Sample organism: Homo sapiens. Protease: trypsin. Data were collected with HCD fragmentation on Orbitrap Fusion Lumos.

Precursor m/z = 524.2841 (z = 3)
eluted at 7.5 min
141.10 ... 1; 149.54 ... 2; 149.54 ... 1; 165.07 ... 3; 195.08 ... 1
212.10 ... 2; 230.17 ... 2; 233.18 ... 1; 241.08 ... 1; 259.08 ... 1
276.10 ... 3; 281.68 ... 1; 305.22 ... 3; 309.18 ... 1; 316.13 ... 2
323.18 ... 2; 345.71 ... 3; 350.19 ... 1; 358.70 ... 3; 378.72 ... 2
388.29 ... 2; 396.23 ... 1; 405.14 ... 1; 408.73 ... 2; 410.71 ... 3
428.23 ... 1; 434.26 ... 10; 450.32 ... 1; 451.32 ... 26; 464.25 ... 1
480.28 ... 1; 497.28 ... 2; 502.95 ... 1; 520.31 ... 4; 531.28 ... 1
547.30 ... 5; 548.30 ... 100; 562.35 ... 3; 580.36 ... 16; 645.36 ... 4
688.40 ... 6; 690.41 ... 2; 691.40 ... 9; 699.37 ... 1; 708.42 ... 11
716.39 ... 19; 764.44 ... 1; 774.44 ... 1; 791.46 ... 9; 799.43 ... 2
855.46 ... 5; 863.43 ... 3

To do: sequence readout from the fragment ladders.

Precursor neutral mass is 1569.830 Da (m/z 524.2841, charge state 3+).

From a start of water plus a proton (19.018), the y ions read from the C-terminal end:
y1 451.32: +432.30 = K(+304.21)
y2 580.36: +129.04 = E
y3 708.42: +128.06 = Q
y4 855.46: +147.04 = M(+15.99)
Gap from the last y ion to MH+: 715.38 = residues not identified by this step

b series, read from the N-terminus, beginning at a proton (1.007):
b1 434.26: +433.25 = E with the terminal +304.21
b2 548.30: +114.04 = N
b3 645.36: +97.06 = P
b4 716.39: +71.03 = A
b5 863.43: +147.04 = M(+15.99)
From the final b ion to the full peptide (MH+, water subtracted): 689.40 = residues not identified by this step

(+304.21)-ENPAM(+15.99)QEK(+304.21) is the matched peptide, and its calculated mass is 1569.832 Da.

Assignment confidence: high
Matched peaks: y1 (451.32); y2 (580.36); y3 (708.42); y4 (855.46); y4²⁺ (428.23); b1 (434.26); b2 (548.30); b3 (645.36); b4 (716.39); b5 (863.43); y2-H2O (562.35); y2-H2O²⁺ (281.68); y3-H2O (690.41); y3-NH3 (691.40); y3-H2O²⁺ (345.71); y4-CH4SO (791.46); y4-CH4SO²⁺ (396.23); b2-NH3 (531.28); b4-NH3 (699.37); b5-CH4SO (799.43); a2 (520.31); a4 (688.40); p-CH4SO³⁺ (502.95); internal-NP (212.10); internal-M(+15.99)Q (276.10); internal-PAM(+15.99) (316.13); internal-M(+15.99)QE (405.14); intact tag (305.22)